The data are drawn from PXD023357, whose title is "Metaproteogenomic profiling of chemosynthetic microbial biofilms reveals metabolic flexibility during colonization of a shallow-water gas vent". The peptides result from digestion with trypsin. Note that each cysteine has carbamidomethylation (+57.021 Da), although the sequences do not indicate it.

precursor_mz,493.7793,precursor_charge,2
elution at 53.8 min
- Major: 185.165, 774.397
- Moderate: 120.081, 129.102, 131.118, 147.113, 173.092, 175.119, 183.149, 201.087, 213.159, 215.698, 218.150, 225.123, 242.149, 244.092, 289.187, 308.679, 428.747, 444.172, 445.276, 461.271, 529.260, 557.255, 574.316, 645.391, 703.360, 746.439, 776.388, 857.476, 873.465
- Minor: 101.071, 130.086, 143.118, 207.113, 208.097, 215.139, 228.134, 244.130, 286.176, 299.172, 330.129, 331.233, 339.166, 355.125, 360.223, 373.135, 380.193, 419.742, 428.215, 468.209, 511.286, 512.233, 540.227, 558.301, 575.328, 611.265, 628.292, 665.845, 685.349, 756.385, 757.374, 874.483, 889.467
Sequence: LVAEENLAK - firm, 99%
Mods: none; Molecular formula: C43H75N11O15; Monoisotopic mass: 985.5444 Da; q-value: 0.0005; Precursor neutral mass: 985.544 Da; Residues the ladder does not order: none
What each peak is:
ion	m/z
y1+	147.113
y2+	218.150
y3+	331.233
y4+	445.276
y5+	574.316
y6+	703.360
y7+	774.397
y8+	873.465
b2+	213.159
y1-H2O+	129.102
y1-NH3+	130.086
y6-H2O+	685.349
y7-H2O+	756.385
y7-NH3+	757.374
a2+	185.165
internal AE-CO	173.092
internal AE	201.087
internal NL	228.134
internal EN	244.092
internal NLA	299.172
internal AEE	330.129
internal EEN-H2O	355.125
internal EEN	373.135
internal ENLA	428.215
internal AEEN	444.172
Probable second peptide in the scan: IQTAITAAAK (2+), giving b2+ 242.149, y3+ 289.187, y4+ 360.223, y5+ 461.271, y7+ 645.391, y8+ 746.439